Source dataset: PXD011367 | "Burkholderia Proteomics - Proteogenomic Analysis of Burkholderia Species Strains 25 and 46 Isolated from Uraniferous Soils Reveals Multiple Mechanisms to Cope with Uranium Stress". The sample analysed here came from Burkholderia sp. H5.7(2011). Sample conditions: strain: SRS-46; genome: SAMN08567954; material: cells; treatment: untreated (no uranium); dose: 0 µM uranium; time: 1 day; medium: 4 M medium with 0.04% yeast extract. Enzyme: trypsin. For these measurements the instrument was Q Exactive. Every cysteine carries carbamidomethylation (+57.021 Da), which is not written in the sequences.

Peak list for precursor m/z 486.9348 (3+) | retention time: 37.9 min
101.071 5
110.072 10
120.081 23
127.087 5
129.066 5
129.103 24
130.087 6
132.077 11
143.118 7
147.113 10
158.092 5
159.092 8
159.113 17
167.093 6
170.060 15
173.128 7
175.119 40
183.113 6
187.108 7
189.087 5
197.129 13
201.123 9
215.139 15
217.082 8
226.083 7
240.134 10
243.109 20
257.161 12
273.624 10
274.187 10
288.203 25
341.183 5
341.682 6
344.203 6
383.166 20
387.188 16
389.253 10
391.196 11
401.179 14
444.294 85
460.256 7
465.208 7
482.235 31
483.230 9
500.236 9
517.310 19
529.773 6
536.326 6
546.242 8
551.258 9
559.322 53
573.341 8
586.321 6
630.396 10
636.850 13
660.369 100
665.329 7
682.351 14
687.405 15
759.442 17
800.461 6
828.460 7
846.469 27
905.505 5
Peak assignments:
101.071  imm. Q
158.092  y1-NH3
159.113  int(SV-CO)
173.128  int(TV-CO)
175.119  y1
183.113  int(TV-H2O)
187.108  int(SV)
189.087  int(TD-CO)
201.123  int(TV)
217.082  int(TD)
226.083  b2-NH3
243.109  b2
257.161  y2-NH3
274.187  y2
383.166  b4-H2O
387.188  int(TDGI)
401.179  b4
444.294  y4
482.235  b5-H2O
559.322  y5
660.369  y6
682.351  b7-H2O
759.442  y7
828.460  y8-H2O
846.469  y8
Sequences that fit: {"NQGTVISVTDGIVR": "99%"}
PTMs: none
Chemical formula: C61H107N19O22
Monoisotopic mass: 1457.7838 Da
Precursor neutral mass: 1457.783 Da
Residues the ladder does not order: N1-Q2, G3-T4, V5-I6, G11-I12